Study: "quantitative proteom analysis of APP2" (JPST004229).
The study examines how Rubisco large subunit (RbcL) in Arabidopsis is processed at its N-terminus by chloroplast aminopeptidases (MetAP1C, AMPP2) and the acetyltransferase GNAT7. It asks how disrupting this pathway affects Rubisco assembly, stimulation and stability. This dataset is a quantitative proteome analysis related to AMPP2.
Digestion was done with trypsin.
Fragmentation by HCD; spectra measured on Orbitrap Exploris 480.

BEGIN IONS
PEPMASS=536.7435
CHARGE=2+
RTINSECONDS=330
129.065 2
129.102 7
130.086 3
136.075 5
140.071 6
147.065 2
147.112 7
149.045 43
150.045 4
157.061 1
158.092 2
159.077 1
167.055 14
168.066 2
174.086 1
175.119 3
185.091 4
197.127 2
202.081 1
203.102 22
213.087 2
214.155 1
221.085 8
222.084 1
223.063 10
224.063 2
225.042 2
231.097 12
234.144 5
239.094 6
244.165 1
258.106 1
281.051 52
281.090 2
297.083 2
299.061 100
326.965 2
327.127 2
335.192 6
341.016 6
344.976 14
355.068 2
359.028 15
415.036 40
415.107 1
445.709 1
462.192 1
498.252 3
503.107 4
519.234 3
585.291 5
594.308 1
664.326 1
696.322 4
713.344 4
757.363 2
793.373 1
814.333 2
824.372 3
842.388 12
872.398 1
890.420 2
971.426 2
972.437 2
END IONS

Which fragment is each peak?
147.11 → y(1)
234.14 → y(2)
335.19 → y(3)
498.25 → y(4)
585.29 → y(5)
713.34 → y(6)
842.39 → y(7)
971.43 → y(8)
231.10 → b(2)
129.10 → y(1)-H2O
130.09 → y(1)-NH3
696.32 → y(6)-NH3
824.37 → y(7)-H2O
213.09 → b(2)-H2O
203.10 → a(2)
136.08 → imm(Y)

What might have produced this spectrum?
TEEQSYTSK
Chance of being right: 99%
Not ruled out: none close

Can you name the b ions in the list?
b2.

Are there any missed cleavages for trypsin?
Missed sites: 0.